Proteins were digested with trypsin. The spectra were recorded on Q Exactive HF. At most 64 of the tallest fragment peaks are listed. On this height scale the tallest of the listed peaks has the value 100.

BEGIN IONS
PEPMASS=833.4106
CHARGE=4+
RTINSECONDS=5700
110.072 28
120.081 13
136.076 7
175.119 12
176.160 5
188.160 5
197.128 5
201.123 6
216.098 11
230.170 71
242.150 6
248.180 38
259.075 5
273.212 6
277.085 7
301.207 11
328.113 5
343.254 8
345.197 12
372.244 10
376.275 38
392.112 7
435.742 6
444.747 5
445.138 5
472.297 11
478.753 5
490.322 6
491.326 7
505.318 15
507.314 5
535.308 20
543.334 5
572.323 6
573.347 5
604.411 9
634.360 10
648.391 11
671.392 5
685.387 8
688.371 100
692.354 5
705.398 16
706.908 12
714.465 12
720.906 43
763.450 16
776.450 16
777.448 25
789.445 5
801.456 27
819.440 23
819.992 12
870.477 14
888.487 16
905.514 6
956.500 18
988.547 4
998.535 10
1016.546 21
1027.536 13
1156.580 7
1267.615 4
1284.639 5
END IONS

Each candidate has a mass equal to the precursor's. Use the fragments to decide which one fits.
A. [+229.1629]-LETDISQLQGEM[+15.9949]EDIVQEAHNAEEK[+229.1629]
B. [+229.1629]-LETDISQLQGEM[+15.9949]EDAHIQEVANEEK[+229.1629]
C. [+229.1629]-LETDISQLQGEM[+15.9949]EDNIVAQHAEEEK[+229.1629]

A, peptide [+229.1629]-LETDISQLQGEM[+15.9949]EDIVQEAHNAEEK[+229.1629]. Looking at matched b and y ions, we get 18 for A, 11 for B and 11 for C.

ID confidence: 0.99
Assigned peaks:
y1+	376.275
y2+	505.318
y3+	634.360
y4+	705.398
y5+	819.440
y6+	956.500
y6++	478.753
y7+	1027.536
y8+	1156.580
y9+	1284.639
y10++	692.354
b1+	343.254
b2+	472.297
b3+	573.347
b4+	688.371
b5+	801.456
b6+	888.487
b7+	1016.546
y9-NH3+	1267.615
b6-H2O+	870.477
b7-H2O+	998.535
a7+	988.547
internal IS	201.123
internal SQ	216.098
internal QL	242.150
internal EM[+15.9949]-H2O	259.075
internal EM[+15.9949]	277.085
internal M[+15.9949]ED	392.112
imm H	110.072
cleaved tag	230.170